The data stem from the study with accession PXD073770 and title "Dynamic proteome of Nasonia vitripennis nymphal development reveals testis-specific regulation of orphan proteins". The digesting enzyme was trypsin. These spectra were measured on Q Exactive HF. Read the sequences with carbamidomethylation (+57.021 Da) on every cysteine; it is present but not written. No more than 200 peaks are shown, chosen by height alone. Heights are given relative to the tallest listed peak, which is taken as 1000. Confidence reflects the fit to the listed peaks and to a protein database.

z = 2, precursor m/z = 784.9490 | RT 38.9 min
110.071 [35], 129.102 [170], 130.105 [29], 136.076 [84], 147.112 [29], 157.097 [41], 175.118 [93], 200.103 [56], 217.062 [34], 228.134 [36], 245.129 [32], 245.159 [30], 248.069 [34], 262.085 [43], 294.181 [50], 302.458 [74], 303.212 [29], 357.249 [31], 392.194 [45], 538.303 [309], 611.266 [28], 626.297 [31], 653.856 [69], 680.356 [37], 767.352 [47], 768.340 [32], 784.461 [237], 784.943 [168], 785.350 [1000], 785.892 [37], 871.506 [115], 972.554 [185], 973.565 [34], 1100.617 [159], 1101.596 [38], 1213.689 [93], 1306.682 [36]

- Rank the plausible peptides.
  GVAQIQTGLNNAVKR [firm, 99%]

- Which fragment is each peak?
  a2	129.102
a2 isotope	130.105
b2	157.097
y1	175.118
int. AQ	200.103
b3	228.134
y2	303.212
parent²⁺	784.943
y8	871.506
y9	972.554
y9 isotope	973.565
y10	1100.617
y11	1213.689

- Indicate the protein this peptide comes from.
  Trifunctional enzyme subunit alpha, mitochondrial (A0A7M7GF85), residues 402 to 416.

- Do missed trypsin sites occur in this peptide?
  No cut occurred after K14, so the count is 1.

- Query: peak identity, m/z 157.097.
  m/z 157.097: b2, the first 2 residues (GV), charge 1+.